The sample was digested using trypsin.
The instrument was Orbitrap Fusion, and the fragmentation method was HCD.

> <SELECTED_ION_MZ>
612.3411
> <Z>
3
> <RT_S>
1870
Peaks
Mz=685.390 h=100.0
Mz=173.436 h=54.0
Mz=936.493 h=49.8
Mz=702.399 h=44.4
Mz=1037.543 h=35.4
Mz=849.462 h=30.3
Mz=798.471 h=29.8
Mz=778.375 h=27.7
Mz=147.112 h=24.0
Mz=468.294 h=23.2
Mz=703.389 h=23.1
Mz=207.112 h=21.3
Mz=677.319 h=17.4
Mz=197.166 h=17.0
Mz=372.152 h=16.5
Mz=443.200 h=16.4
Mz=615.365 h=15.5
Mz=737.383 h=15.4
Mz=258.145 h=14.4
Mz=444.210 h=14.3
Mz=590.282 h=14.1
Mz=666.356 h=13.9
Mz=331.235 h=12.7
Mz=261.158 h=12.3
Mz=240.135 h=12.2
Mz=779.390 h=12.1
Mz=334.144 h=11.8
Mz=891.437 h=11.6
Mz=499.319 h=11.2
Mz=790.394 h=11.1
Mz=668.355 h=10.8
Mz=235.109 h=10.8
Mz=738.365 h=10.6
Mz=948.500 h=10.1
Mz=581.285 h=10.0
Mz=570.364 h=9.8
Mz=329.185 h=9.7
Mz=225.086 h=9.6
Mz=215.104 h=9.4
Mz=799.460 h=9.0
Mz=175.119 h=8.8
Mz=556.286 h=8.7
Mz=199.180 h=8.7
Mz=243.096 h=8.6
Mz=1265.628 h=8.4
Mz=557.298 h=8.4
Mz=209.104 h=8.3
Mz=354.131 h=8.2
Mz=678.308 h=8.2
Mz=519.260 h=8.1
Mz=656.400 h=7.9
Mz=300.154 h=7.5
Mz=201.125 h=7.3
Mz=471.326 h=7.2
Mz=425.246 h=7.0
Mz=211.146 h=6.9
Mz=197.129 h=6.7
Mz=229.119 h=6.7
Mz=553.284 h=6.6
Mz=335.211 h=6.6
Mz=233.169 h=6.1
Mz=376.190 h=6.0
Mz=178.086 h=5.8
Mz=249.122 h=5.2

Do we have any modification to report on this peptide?
No, none to report.

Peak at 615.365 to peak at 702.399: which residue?
A difference of 87.034 is observed; it matches serine (S), residue mass 87.032.

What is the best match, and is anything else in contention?
KIGSIADITSFSFHAIK
Estimated probability: 0.99

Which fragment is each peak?
y1+ = 147.11, y3+ = 331.24, y4+ = 468.29, y5+ = 615.37, y6+ = 702.40, y7+ = 849.46, y8+ = 936.49, y9+ = 1037.54, b5+ = 499.32, b6+ = 570.36, b7+ = 685.39, b8+ = 798.47, b7-NH3+ = 668.36, internal SI = 201.13, internal SF-CO = 207.11, internal HA = 209.10, internal DI = 229.12, internal SF = 235.11, internal IGS-H2O = 240.14, internal IGS = 258.15, internal IAD = 300.15, internal GSIA = 329.19

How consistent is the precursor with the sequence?
+1.4 ppm, based on a calculated m/z of 612.3402.

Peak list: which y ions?
y1, y3, y4, y5, y6, y7, y8 and y9.

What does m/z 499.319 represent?
m/z 499.319 is due to b5+, that is, the first 5 residues (KIGSI), charge 1+.